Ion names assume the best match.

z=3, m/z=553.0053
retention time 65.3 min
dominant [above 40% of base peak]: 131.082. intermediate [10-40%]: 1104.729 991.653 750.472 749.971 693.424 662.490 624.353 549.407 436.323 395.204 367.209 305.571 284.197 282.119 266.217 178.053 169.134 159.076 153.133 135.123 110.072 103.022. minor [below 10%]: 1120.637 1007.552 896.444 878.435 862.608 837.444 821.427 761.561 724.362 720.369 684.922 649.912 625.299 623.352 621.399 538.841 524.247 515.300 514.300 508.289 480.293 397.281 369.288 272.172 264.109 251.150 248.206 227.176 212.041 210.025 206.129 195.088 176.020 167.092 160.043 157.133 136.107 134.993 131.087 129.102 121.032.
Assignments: {"y1+": 153.133, "y2+": 266.217, "y4+": 436.323, "y5+": 549.407, "y6+": 662.490, "y7+": 761.561, "y8+": 862.608, "y9+": 991.653, "y10+": 1104.729, "y11++": 621.399, "y12++": 649.912, "y13++": 693.424, "y14++": 749.971, "b2+": 159.076, "b9+": 896.444, "y1-H2O+": 135.123, "y1-NH3+": 136.107, "y2-H2O+": 248.206, "y13-NH3++": 684.922, "b9-H2O+": 878.435, "a2+": 131.082, "internal GH-CO": 167.092, "internal GH": 195.088, "internal IL": 227.176, "internal HL": 251.150, "internal SGH-H2O": 264.109, "internal SGH": 282.119, "internal ILG": 284.197, "internal LSGH": 395.204, "internal ILGL": 397.281, "immonium H": 110.072, "y14++ iso1": 750.472}
Leading candidate: SALSGHLETVILGLLK(+6.02)
Conf.: 99%
Could also be: none close
Modified residues: a heavy SILAC label on K16 | Monoisotopic mass: 1655.9917 Da | Error: +1.4 ppm | Share of listed intensity explained: 68% | Bonds covered: 13 of 15 | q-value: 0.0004 | Observed mass: 1655.994 Da | Order taken from the database: S1-A2, G13-L14

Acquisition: The biological material was derived from Mus musculus. Recorded for this sample: treatment: pulsed SILAC heavy lysine diet. Proteins were digested with trypsin. Peptides were fragmented with HCD.